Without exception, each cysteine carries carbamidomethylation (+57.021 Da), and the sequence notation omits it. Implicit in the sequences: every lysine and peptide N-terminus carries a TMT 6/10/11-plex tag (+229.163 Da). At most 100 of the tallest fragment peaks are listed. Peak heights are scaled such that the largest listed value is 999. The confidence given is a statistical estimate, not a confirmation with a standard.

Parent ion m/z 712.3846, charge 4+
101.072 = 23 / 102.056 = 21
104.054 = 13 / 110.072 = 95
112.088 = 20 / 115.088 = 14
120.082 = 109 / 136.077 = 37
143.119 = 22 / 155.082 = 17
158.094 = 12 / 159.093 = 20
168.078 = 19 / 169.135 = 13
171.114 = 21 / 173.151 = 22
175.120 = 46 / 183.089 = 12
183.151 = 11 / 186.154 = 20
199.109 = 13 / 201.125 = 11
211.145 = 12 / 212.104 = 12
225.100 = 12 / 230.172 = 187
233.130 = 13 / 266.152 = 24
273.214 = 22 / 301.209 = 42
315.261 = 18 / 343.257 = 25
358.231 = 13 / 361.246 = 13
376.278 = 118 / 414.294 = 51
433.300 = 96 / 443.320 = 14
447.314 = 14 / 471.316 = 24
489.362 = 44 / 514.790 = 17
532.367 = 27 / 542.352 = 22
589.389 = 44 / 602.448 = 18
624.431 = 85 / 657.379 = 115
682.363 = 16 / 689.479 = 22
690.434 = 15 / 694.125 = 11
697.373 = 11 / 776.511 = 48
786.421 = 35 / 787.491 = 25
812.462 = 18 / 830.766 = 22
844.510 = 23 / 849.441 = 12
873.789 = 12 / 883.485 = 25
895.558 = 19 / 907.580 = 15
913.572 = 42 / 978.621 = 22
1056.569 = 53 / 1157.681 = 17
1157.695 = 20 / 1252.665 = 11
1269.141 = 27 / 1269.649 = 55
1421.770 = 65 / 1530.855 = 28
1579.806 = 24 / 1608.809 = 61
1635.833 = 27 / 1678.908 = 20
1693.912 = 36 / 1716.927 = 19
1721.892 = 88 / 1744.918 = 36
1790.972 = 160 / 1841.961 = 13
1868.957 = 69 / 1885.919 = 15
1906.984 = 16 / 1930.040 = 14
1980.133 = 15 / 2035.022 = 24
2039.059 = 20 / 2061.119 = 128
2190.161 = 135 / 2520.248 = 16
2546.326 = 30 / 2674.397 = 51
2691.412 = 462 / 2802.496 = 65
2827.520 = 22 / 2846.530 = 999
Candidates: no confident match
Neutral mass: 2845.509 Da

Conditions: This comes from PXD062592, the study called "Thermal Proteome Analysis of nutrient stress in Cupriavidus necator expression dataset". Sample: Cupriavidus necator H16. Sample details: strain: H16; material: cells. Digestion protease: trypsin. The instrument was Q Exactive. The peak lists were processed by MaxQuant, which moves fragments of known charge to their 1+ m/z.